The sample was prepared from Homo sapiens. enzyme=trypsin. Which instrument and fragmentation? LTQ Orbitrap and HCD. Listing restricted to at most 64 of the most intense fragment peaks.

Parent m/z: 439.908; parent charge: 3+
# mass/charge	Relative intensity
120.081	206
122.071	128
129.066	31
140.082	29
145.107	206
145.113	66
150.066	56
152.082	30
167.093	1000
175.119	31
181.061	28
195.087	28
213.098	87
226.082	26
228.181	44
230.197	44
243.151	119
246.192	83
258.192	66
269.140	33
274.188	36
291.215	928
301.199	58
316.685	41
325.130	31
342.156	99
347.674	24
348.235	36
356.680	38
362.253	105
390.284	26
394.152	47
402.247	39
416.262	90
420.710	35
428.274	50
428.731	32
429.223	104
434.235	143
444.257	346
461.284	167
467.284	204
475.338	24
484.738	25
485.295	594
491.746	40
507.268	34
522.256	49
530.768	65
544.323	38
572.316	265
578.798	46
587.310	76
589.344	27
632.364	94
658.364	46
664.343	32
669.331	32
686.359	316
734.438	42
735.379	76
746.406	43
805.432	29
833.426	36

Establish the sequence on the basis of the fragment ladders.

Charge 3+ and m/z 439.908 put the neutral mass of the precursor at 1316.702 Da.

y ions in order from the C-terminus, measured from water plus a proton (19.018):
y1 291.215: +272.197 = K(+144.10)
y2 485.295: +194.080 = H(+57.02)
y3 632.364: +147.069 = F
y4 746.406: +114.042 = N
Intact peptide (MH+) less the final y ion: 571.30 = residues left unassigned

From a start of one proton (1.007), the b ions read from the N-terminal end:
b1 258.192: +257.185 = L/I with the terminal +144.10
b? 444.257: +186.065 = possibly W, or A + D, or E + G
b? 572.316: +128.059 = Q
b? 686.359: +114.043 = N
b? 833.426: +147.067 = F
The last b ion falls 466.27 short of MH+ minus water, which corresponds to residues left unassigned

The steps fix (itraq4)-L[186.065 Da]QNFH(cam)K(itraq4), where a mass stands for residues that they leave open. Leu and Ile weigh the same, so both are written L.

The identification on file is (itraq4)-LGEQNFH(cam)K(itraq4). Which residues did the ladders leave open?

186.065: GE, 186.064 by calculation
Calculated mass 1316.708 Da; observed 1316.702 Da.

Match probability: 90%
Peak identities: 120.081 imm. F; 145.107 tag ion; 230.197 a1+; 243.151 y2++; 258.192 b1+; 274.188 y1-NH3+; 291.215 y1+; 316.685 y3++; 342.156 int. FH(cam); 416.262 a3+; 429.223 y5-NH3++; 434.235 prec-NH3+++; 444.257 b3+; 467.284 y2-H2O+; 485.295 y2+; 522.256 y7-NH3++; 530.768 y7++; 544.323 a4+; 572.316 b4+; 632.364 y3+; 658.364 a5+; 669.331 b5-NH3+; 686.359 b5+; 746.406 y4+; 805.432 a6+; 833.426 b6+